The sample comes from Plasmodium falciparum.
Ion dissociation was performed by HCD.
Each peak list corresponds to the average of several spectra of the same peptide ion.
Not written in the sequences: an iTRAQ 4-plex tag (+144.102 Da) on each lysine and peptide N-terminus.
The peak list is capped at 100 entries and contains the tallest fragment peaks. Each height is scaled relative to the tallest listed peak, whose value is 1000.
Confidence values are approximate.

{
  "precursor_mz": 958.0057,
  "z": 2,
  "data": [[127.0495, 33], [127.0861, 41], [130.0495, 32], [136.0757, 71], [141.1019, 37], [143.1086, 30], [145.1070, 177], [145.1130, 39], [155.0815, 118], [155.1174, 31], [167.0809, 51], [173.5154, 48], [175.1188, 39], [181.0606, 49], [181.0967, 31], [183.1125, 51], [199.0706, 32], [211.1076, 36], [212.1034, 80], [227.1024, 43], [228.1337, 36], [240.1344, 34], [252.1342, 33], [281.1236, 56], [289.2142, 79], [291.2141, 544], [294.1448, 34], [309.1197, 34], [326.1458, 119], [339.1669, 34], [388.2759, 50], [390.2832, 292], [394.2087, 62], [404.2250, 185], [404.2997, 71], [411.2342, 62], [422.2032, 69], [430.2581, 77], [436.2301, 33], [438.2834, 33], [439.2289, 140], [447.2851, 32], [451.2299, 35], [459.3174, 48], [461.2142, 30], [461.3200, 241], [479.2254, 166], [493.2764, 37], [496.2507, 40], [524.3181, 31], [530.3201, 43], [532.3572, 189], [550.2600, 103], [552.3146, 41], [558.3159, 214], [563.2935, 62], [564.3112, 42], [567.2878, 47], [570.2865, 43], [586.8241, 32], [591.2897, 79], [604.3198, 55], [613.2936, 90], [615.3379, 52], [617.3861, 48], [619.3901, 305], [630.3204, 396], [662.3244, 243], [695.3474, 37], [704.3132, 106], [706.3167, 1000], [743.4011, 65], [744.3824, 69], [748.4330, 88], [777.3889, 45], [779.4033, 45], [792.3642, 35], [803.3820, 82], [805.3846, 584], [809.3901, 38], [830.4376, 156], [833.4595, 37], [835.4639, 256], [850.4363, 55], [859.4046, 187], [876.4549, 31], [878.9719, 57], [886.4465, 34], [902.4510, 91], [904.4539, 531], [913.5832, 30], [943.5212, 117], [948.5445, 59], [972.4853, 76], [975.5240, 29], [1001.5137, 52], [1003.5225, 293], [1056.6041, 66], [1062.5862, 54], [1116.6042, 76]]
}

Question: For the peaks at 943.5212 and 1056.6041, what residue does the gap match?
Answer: A residue mass of 113.0841, that of leucine or isoleucine (L/I), matches the observed gap of 113.0829.

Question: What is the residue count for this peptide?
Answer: 16 residues.

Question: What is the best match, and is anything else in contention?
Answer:
1. WVQGEDILSLPEGTAR	99%

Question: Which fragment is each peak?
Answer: 175.12: y1, 404.23: y4, 630.32: y6, 743.40: y7, 830.44: y8, 943.52: y9, 1056.60: y10, 430.26: b2, 558.32: b3, 615.34: b4, 744.38: b5, 859.40: b6, 972.49: b7, 613.29: y6-NH3, 530.32: a3, 145.11: cleaved tag

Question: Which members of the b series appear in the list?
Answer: b2, b3, b4, b5, b6 and b7.

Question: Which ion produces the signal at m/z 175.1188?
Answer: The signal at m/z 175.1188 is annotated y1: the last residue (R), charge 1+.

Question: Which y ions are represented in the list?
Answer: y1, y4, y6, y7, y8, y9 and y10.